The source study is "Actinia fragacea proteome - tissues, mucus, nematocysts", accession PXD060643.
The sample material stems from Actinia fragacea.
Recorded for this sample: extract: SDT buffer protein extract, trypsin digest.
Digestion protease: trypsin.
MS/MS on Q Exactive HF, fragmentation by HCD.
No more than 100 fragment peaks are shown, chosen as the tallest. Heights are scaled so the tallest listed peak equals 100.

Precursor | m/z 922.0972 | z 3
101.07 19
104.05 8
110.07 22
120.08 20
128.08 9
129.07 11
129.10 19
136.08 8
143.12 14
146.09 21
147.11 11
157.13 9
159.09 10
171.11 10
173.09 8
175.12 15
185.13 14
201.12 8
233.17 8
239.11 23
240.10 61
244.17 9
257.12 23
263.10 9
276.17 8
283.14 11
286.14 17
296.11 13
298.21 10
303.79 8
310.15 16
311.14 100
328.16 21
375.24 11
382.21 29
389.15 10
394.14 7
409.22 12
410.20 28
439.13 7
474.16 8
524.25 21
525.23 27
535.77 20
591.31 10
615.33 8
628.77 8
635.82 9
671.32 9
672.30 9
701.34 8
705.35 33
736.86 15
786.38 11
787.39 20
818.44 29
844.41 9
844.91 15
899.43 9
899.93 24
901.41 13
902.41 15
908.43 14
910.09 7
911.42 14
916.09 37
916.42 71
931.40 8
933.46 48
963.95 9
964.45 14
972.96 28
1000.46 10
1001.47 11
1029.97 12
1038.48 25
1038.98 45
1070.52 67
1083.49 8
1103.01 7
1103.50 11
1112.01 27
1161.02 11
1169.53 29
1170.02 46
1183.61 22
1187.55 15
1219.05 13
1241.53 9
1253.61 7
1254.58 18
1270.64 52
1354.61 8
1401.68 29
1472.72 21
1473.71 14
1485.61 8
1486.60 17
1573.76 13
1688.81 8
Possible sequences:
1. QQAVDFMEQNTAMSLHDINSEVTR, high, 99%
Modifications: none
Error: +3.8 ppm
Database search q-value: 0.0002
Residues the ladder does not order: S20-E21
Marked peaks:
mz,ion
311.14,b3-NH3
916.42,parent-H2O+++ iso1
1070.52,y9
240.10,b2-NH3
1270.64,y11
933.46,y8
1170.02,y20++ iso1
1038.98,y18++ iso1
916.09,parent-H2O+++
705.35,y6
1169.53,y20++
1401.68,y12
818.44,y7
972.96,y17++
410.20,b4-NH3
525.23,b5-NH3
1112.01,y19++
1038.48,y18++
899.93,y16-NH3++
257.12,b2
239.11,b2-H2O
110.07,Imm-H
1183.61,y10
524.25,b5-H2O
328.16,b3
1472.72,y13
120.08,Imm-F
535.77,y9++
787.39,y14++
101.07,a1
1254.58,y22++
286.14,internal AVD
310.15,b3-H2O
844.91,y15++ iso1
736.86,y13++
175.12,y1
964.45,y17-NH3++
143.12,internal AV-CO
908.43,y16++
1219.05,y21++
1573.76,y14
409.22,b4-H2O
1029.97,y18-NH3++
1161.02,y20-NH3++
1103.50,y19-NH3++
375.24,y3
389.15,internal MEQ
591.31,y5
171.11,internal AV
963.95,y17-H2O++
263.10,internal DF
672.30,b6-NH3
671.32,b6-H2O
899.43,y16-H2O++
844.41,y15++
635.82,y11++
276.17,y2
701.34,y12++
201.12,internal SL
931.40,b8-H2O
173.09,internal TA
104.05,Imm-M
394.14,internal DFM
1103.01,y19-H2O++
1253.61,y11-NH3